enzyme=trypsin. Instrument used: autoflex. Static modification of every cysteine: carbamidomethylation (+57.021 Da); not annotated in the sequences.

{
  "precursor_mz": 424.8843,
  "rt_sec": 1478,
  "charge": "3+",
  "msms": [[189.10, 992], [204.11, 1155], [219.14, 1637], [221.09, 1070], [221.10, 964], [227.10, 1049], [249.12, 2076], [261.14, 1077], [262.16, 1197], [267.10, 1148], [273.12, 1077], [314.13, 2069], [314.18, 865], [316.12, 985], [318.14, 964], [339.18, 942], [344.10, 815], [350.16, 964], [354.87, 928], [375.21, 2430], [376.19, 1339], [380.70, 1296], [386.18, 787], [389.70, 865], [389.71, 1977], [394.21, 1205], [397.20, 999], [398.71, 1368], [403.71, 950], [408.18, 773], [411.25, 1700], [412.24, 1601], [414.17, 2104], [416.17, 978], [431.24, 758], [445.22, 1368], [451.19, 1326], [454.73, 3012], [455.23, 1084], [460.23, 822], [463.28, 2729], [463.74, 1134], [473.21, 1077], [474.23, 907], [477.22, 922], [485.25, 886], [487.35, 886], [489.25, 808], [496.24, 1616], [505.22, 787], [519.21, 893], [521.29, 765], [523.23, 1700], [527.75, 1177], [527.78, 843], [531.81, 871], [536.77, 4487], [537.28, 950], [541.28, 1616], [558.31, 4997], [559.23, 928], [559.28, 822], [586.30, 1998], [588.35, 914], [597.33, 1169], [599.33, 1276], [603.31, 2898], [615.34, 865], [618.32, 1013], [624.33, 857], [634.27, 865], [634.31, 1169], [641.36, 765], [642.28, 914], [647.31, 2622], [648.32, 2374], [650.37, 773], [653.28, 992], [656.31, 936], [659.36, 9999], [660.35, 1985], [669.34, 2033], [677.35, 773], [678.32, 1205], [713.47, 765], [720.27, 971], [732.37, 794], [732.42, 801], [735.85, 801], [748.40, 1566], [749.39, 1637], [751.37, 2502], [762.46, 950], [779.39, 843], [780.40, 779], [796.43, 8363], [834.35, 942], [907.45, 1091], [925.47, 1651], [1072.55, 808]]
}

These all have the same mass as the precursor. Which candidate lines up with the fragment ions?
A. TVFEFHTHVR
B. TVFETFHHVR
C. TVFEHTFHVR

The peptide is TVFEHTFHVR (C). Counting the matched b and y ions gives 7 for A, 7 for B and 9 for C.

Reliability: 99%
Marked peaks: 376.19 -> VFE internal; 389.71 -> y6-H2O++; 394.21 -> y3-NH3; 398.71 -> y6++; 411.25 -> y3; 414.17 -> FEH internal; 485.25 -> TFHV internal; 536.77 -> y8++; 541.28 -> y4-NH3; 558.31 -> y4; 586.30 -> y9++; 641.36 -> y5-H2O; 659.36 -> y5; 779.39 -> y6-NH3; 796.43 -> y6; 907.45 -> y7-H2O; 925.47 -> y7; 1072.55 -> y8